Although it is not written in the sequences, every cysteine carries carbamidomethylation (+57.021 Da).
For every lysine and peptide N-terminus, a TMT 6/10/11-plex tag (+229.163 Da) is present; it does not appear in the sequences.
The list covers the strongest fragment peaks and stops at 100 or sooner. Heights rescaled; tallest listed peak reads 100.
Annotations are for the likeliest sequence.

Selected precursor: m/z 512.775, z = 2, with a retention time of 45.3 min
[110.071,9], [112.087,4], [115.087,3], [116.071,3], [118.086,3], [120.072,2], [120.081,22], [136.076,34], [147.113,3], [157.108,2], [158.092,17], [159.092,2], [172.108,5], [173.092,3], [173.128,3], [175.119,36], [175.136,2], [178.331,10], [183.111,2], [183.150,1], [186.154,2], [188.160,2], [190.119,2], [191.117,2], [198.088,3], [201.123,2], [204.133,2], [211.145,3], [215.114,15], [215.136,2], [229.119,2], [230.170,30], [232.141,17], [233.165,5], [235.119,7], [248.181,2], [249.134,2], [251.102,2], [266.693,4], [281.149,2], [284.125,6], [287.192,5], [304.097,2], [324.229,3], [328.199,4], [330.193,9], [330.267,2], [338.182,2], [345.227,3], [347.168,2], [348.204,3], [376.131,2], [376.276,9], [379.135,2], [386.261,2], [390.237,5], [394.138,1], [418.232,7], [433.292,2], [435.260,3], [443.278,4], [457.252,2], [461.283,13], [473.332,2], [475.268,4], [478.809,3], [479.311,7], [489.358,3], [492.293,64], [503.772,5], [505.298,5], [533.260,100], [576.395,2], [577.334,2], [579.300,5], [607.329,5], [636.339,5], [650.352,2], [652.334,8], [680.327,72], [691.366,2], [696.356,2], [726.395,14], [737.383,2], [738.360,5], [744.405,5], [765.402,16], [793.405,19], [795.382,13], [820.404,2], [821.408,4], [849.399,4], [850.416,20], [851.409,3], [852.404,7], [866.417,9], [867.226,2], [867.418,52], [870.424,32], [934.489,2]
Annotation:
* 175.119 = y1
* 232.141 = y2
* 345.227 = y3
* 492.293 = y4
* 738.360 = y6
* 287.192 = b1
* 418.232 = b2
* 533.260 = b3
* 680.327 = b4
* 793.405 = b5
* 157.108 = y1-H2O
* 158.092 = y1-NH3
* 215.114 = y2-NH3
* 328.199 = y3-NH3
* 475.268 = y4-NH3
* 390.237 = a2
* 652.334 = a4
* 503.772 = precursor-H2O++
* 112.087 = imm R-NH3
* 120.081 = imm F
* 230.170 = cleaved tag
Assignment: GMDFIGR
Estimated probability: 99%
Close rivals: nothing close
PTMs: only the fixed ones; Molecular formula: C42[13C]4H74N11[15N]O12S; Bond coverage: 6 of 6; Source protein: Pyruvate dehydrogenase phosphatase regulatory subunit, mitochondrial (PDPR, Q8NCN5); Residues: 746-752; Residues whose order the peaks leave open: none

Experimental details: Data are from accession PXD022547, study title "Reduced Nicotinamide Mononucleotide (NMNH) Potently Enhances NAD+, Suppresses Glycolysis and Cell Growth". Derived from Homo sapiens. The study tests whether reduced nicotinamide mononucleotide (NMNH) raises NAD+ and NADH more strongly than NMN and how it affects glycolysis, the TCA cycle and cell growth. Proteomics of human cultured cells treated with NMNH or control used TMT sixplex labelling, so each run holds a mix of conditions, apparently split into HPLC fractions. Proteins extracted in 8 M urea, reduced, alkylated, trypsin digested 14 h, TMT sixplex labelled, pooled, desalted, HPLC fractionated; nano-LC-MS/MS on Orbitrap Fusion Lumos in data-dependent acquisition. The sample: material: cultured cells. The sample was digested using trypsin. These are HCD spectra acquired on Orbitrap Fusion Lumos.